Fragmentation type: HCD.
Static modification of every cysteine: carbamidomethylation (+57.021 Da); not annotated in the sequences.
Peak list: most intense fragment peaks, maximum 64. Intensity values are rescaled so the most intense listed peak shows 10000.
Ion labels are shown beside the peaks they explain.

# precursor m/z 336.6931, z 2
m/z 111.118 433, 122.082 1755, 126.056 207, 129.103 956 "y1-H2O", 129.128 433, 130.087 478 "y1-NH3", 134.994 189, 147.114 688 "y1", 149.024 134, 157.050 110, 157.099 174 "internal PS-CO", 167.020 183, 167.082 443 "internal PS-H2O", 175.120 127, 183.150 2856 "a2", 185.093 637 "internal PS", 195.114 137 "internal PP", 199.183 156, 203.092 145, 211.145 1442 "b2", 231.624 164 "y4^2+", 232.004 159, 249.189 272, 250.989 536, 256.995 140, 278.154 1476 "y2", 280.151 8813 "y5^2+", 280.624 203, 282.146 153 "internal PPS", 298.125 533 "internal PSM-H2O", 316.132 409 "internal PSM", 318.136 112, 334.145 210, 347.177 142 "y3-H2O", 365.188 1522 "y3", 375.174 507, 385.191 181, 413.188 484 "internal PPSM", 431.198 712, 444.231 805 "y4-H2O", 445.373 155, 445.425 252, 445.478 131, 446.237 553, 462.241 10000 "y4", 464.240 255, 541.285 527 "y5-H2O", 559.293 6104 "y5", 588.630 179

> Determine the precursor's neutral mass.
With 1.00728 as the proton mass, (m/z − 1.00728) × 2 = 671.372 Da.

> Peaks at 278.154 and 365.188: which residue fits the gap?
With a residue mass of 87.032, serine (S) matches the gap of 87.034.

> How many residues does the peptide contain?
Its length is 6 residues.

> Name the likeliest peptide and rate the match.
LPPSMK (0.99)

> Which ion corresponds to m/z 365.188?
Assignment for m/z 365.188: y3, i.e. the last 3 residues (SMK), charge 1+.

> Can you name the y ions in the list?
y1, y2, y3, y4 and y5.